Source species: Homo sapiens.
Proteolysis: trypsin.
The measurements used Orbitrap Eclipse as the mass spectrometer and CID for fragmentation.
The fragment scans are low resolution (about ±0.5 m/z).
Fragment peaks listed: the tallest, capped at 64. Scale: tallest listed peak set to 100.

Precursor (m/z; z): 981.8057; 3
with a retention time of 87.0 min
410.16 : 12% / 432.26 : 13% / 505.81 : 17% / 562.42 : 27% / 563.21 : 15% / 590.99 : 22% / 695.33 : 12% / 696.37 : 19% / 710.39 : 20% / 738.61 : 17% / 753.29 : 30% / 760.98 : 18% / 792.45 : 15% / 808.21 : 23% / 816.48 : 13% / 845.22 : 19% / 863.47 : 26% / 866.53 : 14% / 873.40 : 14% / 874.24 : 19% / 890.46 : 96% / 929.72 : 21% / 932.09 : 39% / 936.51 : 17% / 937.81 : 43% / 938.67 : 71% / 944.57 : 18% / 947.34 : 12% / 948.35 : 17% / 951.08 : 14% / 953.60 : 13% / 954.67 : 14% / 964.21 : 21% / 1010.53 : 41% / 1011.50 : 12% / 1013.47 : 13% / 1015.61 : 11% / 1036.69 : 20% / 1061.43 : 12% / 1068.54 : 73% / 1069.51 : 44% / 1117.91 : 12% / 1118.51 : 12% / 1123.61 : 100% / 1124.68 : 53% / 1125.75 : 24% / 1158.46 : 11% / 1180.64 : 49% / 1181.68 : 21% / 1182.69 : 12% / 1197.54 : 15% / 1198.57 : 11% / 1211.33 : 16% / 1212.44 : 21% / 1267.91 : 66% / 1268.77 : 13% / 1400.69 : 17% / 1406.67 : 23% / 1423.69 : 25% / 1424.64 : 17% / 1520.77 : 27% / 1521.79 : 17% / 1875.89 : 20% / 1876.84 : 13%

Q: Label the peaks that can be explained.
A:
- y3, 410.16
- b6²⁺, 432.26
- b7²⁺, 505.81
- b9²⁺, 590.99
- y6, 695.33
- b12²⁺, 760.98
- b5, 792.45
- b6, 863.47
- b14²⁺, 874.24
- b15²⁺, 938.67
- b7, 1010.53
- b7 M+1, 1011.50
- y9, 1068.54
- y9 M+1, 1069.51
- b8, 1123.61
- b8 M+1, 1124.68
- b9, 1180.64
- b9 M+1, 1181.68
- y10, 1197.54
- y10 M+1, 1198.57
- b20²⁺, 1211.33
- b21²⁺, 1267.91
- b11 or b23²⁺, 1406.67
- y12, 1423.69
- y12 M+1, 1424.64
- b12, 1520.77
- b12 M+1, 1521.79
- b15, 1875.89
- b15 M+1, 1876.84

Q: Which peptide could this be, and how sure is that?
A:
* (tmtpro)-NSSAQAFLGPENPEEPYLDGINYN	99%

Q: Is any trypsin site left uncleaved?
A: Missed cleavages: none.

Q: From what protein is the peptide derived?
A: Structural maintenance of chromosomes protein 1A (SMC1A, Q14683), residues 1091 to 1114.

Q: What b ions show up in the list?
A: b5, b6, b7, b8, b9, b12, b14, b15, b20 and b21.